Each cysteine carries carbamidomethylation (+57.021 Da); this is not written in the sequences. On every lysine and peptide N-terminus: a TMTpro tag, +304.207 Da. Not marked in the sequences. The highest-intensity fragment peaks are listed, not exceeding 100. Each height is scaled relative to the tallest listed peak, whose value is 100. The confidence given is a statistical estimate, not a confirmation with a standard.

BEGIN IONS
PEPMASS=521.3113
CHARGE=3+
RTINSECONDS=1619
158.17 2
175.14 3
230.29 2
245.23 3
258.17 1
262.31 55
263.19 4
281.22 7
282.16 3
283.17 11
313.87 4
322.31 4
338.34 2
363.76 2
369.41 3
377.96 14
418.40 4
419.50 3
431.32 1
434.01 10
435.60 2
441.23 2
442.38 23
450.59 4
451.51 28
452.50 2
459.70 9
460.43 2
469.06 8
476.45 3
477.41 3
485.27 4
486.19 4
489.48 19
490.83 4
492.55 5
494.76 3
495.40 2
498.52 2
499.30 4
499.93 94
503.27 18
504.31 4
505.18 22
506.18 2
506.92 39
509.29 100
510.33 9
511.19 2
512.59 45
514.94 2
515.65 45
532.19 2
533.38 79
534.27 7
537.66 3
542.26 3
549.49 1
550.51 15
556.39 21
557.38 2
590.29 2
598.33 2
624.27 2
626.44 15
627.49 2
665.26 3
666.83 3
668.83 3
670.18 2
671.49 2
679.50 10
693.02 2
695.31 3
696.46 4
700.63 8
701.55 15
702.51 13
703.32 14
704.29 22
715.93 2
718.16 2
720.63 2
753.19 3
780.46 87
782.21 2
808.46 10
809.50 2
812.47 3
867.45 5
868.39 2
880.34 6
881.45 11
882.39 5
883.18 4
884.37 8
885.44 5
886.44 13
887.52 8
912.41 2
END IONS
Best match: AIHQEEVK
Confidence in the match: 99%
Modifications: only the fixed ones | Chemical formula: C57[13C]14H118N14[15N]4O20 | Error: -0.0 ppm | Bonds covered: 6 of 7 | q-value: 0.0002 | Protein's organism: Homo sapiens | Measured neutral mass: 1560.912 Da
Ions assigned:
mz,ion
377.96,b(4) 2+
442.38,b(5) 2+
451.51,y(1)
452.50,y(1) isotope
469.06,y(5) 2+
489.48,b(2)
506.92,b(6) 2+
515.65,precursor-H2O 3+
550.51,y(2)
556.39,b(7) 2+
626.44,b(3)
627.49,b(3) isotope
679.50,y(3)
808.46,y(4)
809.50,y(4) isotope

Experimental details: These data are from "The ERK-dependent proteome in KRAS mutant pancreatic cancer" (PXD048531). Biological source: Homo sapiens. Proteins were subjected to digestion with trypsin. Spectra from Orbitrap Fusion Lumos, fragmentation method CID. Fragments were measured at unit resolution, so match them within 0.5 m/z.